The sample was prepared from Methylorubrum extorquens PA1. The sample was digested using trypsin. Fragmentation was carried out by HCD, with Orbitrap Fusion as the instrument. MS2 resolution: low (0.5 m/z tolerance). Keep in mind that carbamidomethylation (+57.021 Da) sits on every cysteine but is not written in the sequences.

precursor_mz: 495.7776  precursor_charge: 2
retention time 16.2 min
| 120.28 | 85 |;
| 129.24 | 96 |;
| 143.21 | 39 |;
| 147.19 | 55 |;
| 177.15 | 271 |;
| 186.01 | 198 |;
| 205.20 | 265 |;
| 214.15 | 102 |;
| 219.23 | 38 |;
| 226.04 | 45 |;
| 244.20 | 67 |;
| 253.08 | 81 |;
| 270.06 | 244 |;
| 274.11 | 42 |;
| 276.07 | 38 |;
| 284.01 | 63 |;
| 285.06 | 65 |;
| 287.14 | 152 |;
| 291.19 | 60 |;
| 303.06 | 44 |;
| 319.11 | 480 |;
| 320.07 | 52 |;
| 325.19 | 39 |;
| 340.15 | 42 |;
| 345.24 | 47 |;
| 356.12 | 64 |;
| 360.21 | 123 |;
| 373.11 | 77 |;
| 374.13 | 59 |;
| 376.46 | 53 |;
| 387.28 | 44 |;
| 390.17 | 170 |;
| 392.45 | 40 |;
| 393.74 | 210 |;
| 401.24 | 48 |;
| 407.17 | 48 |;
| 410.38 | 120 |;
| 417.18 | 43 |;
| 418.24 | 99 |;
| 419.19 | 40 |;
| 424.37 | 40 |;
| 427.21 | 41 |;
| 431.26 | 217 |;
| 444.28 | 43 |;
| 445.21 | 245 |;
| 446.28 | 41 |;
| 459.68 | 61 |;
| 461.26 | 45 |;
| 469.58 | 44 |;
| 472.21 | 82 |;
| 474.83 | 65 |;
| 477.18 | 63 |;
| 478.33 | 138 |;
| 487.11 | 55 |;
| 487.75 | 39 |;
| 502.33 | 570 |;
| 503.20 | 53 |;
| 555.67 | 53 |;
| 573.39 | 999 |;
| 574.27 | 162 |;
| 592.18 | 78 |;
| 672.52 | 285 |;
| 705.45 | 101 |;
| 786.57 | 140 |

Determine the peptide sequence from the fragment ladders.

A precursor at m/z 495.7776 with charge 2+ means a neutral mass of 989.541 Da.

The y series is read from the C-terminus and starts from water plus a proton (19.018):
y1 147.19: +128.17 = K/Q
y3 360.21: +213.02 = a gap that fits G + R, or N + V (order open)
y4 431.26: +71.05 = A
y5 502.33: +71.07 = A
y6 573.39: +71.06 = A
y7 672.52: +99.13 = V
y8 786.57: +114.05 = N
The gap from the last y ion to the whole peptide (MH+) is 203.98, which corresponds to a gap that fits F + G, or G + M(+15.99) (order open)

b-ion series, N-terminus onward, starting at 1.007 (a proton):
b2 205.20: +204.19 = a gap that fits F + G, or G + M(+15.99) (order open)
b3 319.11: +113.91 = N
b4 418.24: +99.13 = V

From these steps alone: [204.19]NVAAA[213.02](K/Q).

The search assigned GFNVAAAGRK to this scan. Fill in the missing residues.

204.19 = GF (calculated 204.090)
213.02 = GR (calculated 213.123)
Its calculated mass is 989.541 Da, and the precursor gives 989.541.

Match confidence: 99%
Peak labels: y1 at 147.19, a2 at 177.15, b2 at 205.20, y6 2+ at 287.14, a3 at 291.19, b3 at 319.11, y3 at 360.21, a4 at 390.17, y8 2+ at 393.74, b4-NH3 at 401.24, b4 at 418.24, y4 at 431.26, a5 at 461.26, b5-NH3 at 472.21, y5 at 502.33, y5 iso1 at 503.20, y6 at 573.39, y6 iso1 at 574.27, y7 at 672.52, y8 at 786.57